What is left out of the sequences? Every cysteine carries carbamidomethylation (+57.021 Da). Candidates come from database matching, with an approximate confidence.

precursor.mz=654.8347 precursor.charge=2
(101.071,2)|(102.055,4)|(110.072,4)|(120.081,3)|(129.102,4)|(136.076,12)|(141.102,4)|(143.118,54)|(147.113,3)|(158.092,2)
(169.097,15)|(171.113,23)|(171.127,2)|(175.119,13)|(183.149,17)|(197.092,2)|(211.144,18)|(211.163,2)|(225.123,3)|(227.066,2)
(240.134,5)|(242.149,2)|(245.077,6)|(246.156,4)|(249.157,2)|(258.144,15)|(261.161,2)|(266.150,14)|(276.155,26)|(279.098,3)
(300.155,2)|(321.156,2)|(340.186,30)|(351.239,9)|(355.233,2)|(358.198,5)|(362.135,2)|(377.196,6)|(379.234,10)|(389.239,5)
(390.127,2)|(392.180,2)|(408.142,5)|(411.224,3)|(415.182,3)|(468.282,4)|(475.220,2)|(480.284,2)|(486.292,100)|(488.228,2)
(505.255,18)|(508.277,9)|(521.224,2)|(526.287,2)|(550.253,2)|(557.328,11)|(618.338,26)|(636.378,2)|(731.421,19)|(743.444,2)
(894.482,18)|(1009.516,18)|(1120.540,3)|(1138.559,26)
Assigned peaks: 101.071 is imm. Q, 102.055 is imm. E, 136.076 is imm. Y, 143.118 is a2, 158.092 is y1-17, 171.113 is b2, 175.119 is y1, 227.066 is internal-EN[+0.9840]-18, 242.149 is internal-IQ, 245.077 is internal-EN[+0.9840], 246.156 is y2, 279.098 is internal-N[+0.9840]Y, 300.155 is b3, 355.233 is internal-LIQ, 377.196 is y3, 390.127 is internal-EN[+0.9840]Y-18, 392.180 is internal-N[+0.9840]YL, 408.142 is internal-EN[+0.9840]Y, 415.182 is b4, 488.228 is y4-17, 505.255 is y4, 521.224 is internal-EN[+0.9840]YL, 618.338 is y5, 731.421 is y6, 894.482 is y7, 1009.516 is y8, 1120.540 is y9-18, 1138.559 is y9
Best match: AVEN[+0.9840]YLIQMAR, firm
Modifications: deamidation on N4; Calculated monoisotopic mass: 1307.6544 Da; Share of listed intensity explained: 45%; Cleavages seen: 9 of 10; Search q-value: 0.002; Protein match: Programmed cell death protein 5 (Pdcd5, P56812); Protein's organism: Mus musculus; Observed mass: 1307.655 Da; Order taken from the database: A1-V2

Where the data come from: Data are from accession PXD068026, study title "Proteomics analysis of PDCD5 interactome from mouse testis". The biological source of the sample is Mus musculus. Sample conditions: material: testis; genotype: wild type; extract: PDCD5 immunoprecipitate. Digest: trypsin. Instrument: Q Exactive Plus. The software merged each recognised isotope cluster into one peak at charge 1.